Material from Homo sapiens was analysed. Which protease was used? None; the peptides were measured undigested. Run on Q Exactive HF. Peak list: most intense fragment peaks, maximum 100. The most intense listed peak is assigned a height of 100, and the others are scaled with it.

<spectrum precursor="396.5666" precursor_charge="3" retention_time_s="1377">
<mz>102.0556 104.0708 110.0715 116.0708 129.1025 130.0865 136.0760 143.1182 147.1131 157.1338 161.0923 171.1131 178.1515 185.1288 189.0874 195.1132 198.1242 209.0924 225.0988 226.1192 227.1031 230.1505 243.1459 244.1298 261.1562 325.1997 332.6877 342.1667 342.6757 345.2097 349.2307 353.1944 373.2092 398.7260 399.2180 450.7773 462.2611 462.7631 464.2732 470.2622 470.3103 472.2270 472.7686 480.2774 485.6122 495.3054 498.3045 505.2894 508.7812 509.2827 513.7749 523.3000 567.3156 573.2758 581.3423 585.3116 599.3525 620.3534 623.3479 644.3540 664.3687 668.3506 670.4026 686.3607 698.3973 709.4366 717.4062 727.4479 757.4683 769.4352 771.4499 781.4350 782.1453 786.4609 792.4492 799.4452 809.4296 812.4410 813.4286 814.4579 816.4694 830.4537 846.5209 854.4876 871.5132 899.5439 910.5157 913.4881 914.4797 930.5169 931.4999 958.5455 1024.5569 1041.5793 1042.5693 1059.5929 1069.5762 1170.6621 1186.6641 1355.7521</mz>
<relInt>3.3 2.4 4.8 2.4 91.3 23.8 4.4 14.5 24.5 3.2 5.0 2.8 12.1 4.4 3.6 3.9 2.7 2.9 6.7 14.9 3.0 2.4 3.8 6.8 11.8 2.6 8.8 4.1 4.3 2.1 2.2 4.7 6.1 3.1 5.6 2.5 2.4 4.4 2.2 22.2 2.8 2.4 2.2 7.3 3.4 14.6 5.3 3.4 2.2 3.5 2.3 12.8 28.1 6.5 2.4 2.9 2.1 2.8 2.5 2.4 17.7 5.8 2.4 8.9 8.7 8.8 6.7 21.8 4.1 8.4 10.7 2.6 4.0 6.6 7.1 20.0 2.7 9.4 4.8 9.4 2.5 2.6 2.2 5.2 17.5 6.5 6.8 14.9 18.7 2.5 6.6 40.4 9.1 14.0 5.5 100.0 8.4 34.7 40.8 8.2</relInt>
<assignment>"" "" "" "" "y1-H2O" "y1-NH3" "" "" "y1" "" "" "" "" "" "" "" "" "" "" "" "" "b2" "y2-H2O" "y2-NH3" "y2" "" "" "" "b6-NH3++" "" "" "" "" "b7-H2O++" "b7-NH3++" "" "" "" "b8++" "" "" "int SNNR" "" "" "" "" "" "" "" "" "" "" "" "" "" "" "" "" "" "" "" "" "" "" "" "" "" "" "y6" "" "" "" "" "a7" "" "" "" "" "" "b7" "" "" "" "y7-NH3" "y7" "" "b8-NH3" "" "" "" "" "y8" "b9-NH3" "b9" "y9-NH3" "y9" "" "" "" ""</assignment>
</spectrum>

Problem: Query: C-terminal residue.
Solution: K, that is, lysine.

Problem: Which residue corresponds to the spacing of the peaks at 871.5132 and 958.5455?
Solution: Here the gap is 87.0323, a match for serine (S) with its residue mass of 87.0320.

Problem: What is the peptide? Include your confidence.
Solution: KTSNNRLLNK - very strong, 99%

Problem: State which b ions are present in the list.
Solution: b2, b7, b8 and b9.